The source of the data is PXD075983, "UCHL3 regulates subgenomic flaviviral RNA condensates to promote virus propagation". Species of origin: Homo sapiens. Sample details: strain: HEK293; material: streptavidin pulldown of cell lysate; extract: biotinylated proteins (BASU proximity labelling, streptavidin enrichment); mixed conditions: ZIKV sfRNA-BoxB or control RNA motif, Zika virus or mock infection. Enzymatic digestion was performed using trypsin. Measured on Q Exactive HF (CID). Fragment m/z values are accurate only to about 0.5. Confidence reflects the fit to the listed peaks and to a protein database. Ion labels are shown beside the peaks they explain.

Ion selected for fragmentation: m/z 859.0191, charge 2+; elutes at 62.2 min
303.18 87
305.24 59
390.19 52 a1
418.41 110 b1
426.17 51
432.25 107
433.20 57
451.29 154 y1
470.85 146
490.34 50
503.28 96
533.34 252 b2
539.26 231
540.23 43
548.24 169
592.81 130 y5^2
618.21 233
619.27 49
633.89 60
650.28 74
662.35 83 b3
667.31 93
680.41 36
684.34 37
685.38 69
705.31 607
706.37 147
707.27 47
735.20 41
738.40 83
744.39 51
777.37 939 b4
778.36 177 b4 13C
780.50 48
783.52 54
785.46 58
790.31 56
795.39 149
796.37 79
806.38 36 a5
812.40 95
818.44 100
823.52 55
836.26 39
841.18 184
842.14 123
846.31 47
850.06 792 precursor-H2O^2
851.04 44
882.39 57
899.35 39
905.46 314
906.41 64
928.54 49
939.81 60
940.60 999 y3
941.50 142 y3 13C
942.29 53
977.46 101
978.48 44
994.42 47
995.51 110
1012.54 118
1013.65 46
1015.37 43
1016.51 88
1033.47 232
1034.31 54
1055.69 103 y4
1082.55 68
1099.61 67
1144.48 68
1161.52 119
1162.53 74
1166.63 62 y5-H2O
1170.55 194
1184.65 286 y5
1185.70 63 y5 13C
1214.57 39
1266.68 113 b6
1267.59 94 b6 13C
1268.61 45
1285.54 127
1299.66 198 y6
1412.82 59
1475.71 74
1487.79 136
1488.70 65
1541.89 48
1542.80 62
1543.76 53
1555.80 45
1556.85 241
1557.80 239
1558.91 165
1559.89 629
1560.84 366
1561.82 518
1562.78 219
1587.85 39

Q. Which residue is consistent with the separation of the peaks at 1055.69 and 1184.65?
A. A gap of 128.96 fits glutamate (E), residue mass 129.04.

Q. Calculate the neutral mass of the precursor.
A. 1716.024 Da, obtained as 2 × (m/z − 1.00728).

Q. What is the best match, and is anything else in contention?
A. [TMTpro]-IDEDGK[TMTpro]K[TMTpro]
Estimated probability: 0.85
Competing matches: none close

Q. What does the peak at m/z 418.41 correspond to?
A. Peak m/z 418.41 -> b1: the first residue (I), charge 1+.